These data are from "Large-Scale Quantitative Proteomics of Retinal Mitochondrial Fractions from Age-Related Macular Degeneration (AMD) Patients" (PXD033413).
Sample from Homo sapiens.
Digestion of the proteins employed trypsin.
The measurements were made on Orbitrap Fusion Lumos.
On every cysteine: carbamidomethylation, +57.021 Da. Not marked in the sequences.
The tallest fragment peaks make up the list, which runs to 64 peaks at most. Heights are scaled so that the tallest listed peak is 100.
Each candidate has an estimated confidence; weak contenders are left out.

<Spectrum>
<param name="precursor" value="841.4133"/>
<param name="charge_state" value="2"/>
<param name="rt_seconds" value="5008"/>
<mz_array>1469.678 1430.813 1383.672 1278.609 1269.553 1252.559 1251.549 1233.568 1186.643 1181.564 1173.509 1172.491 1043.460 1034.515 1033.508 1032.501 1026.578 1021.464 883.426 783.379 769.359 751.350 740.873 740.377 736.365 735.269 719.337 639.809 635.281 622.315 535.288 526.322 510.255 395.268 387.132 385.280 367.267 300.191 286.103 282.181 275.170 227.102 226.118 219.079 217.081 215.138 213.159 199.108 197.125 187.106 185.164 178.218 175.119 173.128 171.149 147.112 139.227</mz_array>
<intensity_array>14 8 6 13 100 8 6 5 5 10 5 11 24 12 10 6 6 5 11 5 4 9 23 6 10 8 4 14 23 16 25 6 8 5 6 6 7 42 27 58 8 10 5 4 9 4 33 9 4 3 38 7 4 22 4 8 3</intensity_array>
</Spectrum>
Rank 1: IVSLPECFNSPYGAK [0.99]
Precursor mass error: -3.6 ppm; Intensity explained: 63%; Cleavages seen: 11 of 14; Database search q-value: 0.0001; Source protein: Omega-amidase NIT2 (NIT2, Q9NQR4); Neutral mass: 1680.812 Da
Fragment annotation:
147.112,y1
275.170,y3
535.288,y5
622.315,y6
736.365,y7
883.426,y8
1043.460,y9
1172.491,y10
1269.553,y11
635.281,y11++
1469.678,y13
213.159,b2
300.191,b3
719.337,y7-NH3
1251.549,y11-H2O
282.181,b3-H2O
395.268,b4-H2O
185.164,a2
187.106,int. VS
199.108,int. PE-CO
227.102,int. PE
387.132,int. PEC
1252.559,y11-H2O iso1